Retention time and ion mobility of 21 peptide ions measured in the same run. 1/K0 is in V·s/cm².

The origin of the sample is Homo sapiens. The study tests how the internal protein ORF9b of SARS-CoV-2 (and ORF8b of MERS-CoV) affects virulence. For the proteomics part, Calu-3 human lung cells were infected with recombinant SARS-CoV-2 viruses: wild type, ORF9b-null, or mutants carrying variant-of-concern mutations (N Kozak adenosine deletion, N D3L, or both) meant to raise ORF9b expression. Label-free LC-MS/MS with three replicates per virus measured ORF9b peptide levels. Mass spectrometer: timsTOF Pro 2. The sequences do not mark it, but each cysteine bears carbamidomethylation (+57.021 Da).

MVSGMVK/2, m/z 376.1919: 14.1 min, 1/K0 0.734
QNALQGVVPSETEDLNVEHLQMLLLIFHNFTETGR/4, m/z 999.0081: 56.5 min, 1/K0 1.162
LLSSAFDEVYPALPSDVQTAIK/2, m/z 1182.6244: 49.7 min, 1/K0 1.314
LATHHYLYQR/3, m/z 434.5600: 12.3 min, 1/K0 0.766
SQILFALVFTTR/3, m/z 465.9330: 52.6 min, 1/K0 0.806
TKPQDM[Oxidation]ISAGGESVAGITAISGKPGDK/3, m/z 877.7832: 30.8 min, 1/K0 1.126
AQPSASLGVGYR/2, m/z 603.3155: 23.6 min, 1/K0 0.905
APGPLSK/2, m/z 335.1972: 9.7 min, 1/K0 0.699
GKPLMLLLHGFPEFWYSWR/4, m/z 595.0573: 52.6 min, 1/K0 0.871
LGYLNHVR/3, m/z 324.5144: 16.9 min, 1/K0 0.700
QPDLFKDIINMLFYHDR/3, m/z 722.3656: 56.7 min, 1/K0 0.950
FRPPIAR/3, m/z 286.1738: 16.5 min, 1/K0 0.680
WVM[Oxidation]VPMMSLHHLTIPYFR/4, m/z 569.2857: 47.8 min, 1/K0 0.898
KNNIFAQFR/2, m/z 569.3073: 25.5 min, 1/K0 0.892
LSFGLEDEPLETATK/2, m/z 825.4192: 42.2 min, 1/K0 1.084
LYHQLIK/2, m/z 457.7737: 15.4 min, 1/K0 0.829
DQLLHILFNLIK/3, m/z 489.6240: 56.2 min, 1/K0 0.764
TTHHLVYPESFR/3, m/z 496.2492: 20.1 min, 1/K0 0.836
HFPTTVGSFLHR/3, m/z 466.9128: 30.4 min, 1/K0 0.810
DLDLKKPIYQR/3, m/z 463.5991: 24.0 min, 1/K0 0.798
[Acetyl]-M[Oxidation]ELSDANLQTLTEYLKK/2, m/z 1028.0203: 48.9 min, 1/K0 1.306